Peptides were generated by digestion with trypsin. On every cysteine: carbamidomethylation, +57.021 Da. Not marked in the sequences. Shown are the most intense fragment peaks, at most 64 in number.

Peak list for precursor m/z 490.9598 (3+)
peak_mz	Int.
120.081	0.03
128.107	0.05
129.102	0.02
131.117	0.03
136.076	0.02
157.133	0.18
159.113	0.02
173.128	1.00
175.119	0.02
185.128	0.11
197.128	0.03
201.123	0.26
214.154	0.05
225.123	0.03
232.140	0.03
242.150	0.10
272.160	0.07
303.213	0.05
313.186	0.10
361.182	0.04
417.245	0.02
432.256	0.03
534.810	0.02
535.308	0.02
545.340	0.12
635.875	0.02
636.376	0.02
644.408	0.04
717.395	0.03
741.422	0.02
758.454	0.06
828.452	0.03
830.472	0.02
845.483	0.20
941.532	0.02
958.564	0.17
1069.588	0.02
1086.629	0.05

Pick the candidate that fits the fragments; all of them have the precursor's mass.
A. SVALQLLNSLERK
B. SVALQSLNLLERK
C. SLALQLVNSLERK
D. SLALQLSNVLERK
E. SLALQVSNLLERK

D; SLALQLSNVLERK.

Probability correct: 99%
Assignments:
129.102,y1-18
157.133,internal-LA-28
173.128,a2
185.128,internal-LA
201.123,b2
214.154,internal-LQ-28
242.150,internal-LQ
272.160,b3
303.213,y2
313.186,internal-ALQ
432.256,y3
534.810,y9-18^2
535.308,y9-17^2
545.340,y4
635.875,y11^2
636.376,y11^2 isotope
644.408,y5
741.422,y6-17
758.454,y6
828.452,y7-17
845.483,y7
941.532,y8-17
958.564,y8
1086.629,y9